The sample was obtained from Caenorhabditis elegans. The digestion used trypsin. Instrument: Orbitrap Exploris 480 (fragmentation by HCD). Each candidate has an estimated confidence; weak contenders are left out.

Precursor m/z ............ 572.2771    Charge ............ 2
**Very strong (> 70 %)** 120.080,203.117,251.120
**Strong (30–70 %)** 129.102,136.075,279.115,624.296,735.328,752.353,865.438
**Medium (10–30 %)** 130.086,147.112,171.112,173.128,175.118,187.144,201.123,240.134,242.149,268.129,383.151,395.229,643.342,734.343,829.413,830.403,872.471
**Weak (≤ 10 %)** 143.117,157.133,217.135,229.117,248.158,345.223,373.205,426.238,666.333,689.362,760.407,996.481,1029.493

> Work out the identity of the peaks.
a2 = 251.120 | imm(F) = 120.080 | y8 = 865.438 | y6 = 624.296 | b2 = 279.115 | y7 = 752.353 | y7-NH3 = 735.328 | y1-H2O = 129.102 | y1 = 147.112 | y7-H2O = 734.343 | y1-NH3 = 130.086 | y3 = 395.229 | int(LQ) = 242.149 | y9 = 996.481 | y2 = 248.158

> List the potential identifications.
FMLQGGDFTK
Probability: 99%
Other contenders: nothing close